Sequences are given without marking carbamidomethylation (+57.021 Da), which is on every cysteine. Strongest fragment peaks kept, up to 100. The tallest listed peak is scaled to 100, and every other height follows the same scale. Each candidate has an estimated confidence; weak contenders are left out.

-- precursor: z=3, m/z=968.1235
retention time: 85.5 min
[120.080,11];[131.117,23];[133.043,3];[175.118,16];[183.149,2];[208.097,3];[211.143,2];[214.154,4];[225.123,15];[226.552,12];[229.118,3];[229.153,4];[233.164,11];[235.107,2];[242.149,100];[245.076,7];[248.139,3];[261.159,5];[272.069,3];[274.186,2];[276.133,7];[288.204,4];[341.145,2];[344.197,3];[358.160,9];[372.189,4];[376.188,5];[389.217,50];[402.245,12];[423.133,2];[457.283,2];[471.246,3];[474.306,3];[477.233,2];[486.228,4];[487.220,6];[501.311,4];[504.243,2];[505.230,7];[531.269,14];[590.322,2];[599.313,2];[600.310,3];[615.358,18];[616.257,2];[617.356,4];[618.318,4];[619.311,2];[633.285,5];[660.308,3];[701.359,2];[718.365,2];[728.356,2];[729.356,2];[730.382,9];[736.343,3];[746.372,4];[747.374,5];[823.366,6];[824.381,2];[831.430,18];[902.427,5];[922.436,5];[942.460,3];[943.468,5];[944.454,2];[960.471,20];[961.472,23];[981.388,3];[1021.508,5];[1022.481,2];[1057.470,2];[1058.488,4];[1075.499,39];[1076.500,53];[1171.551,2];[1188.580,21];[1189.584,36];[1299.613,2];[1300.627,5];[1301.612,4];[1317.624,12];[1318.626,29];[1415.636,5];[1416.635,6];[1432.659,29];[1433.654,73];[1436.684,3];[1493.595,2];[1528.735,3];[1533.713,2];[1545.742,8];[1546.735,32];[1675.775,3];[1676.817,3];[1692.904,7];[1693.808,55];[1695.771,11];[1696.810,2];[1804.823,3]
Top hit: SFLEAYDQTSLNPDQTAVVSGIGCSSR
Probability: 90%
Modifications: only the fixed ones
Molecular formula: C122H192N34O46S
Calculated monoisotopic mass: 2901.3451 Da
Share of listed intensity explained: 10%
From protein: 2-oxoacid:ferredoxin oxidoreductase subunit beta (CBS1_03135, A0ABX5QQT6)
Stretches of unproven order: S1-F2, L3-E4, A5-L11, D14-A17, G21-S26
Labelled peaks:
120.080 imm(F)
133.043 imm(C(cam))
175.118 y1
235.107 b2
477.233 b4
736.343 y7
823.366 y8
824.381 y16++
922.436 y9
1021.508 y10
1075.499 y11-NH3
1436.684 y14
1533.713 y15
Probable second peptide in the scan: IQFIDELDETDNVNLR, charge 2, m/z 967.48; its peaks: b2 242.149, y2 288.204, b3 389.217, y3 402.245, y4 501.311, y5 615.358, y6 730.382, b6 746.372, y7 831.430, y8 960.471, y10 1188.580, y11 1317.624, y13 1545.742

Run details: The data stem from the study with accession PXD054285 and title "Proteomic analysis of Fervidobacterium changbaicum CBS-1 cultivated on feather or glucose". Sample source (organism): Fervidobacterium changbaicum. The sample: strain: CBS-1; genome: CP026721. Digestion protease: trypsin. Instrument: Orbitrap Exploris 480.